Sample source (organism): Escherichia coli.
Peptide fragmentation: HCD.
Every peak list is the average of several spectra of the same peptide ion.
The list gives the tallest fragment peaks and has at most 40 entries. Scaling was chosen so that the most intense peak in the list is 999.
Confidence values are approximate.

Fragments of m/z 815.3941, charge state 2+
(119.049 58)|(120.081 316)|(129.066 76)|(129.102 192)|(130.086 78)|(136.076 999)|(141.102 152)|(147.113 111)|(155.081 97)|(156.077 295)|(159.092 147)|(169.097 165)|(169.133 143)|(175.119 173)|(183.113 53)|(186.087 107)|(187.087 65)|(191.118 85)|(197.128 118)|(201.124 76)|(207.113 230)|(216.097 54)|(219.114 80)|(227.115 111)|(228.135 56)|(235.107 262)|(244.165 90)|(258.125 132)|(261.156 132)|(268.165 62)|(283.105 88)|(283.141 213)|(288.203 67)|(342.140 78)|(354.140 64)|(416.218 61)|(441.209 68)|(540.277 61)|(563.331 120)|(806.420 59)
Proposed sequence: AWYFQQAGN(deam)GIFAR
P(correct): 90%
Chemical formula: C77H104N20O20
Backbone bonds with an ion: 4 of 13
Protein match: Aspartate carbamoyltransferase catalytic subunit (pyrB, P0A786)
Residues: 284-297
Protein's organism: Escherichia coli
Residues whose order the peaks leave open: A1-W2, Y3-Q6, A7-N9, G10-A13
Peaks accounted for:
m/z 120.08: Imm-F
m/z 136.08: Imm-Y
m/z 159.09: Imm-W
m/z 175.12: y1
m/z 258.13: b2
m/z 563.33: y5
m/z 806.42: y8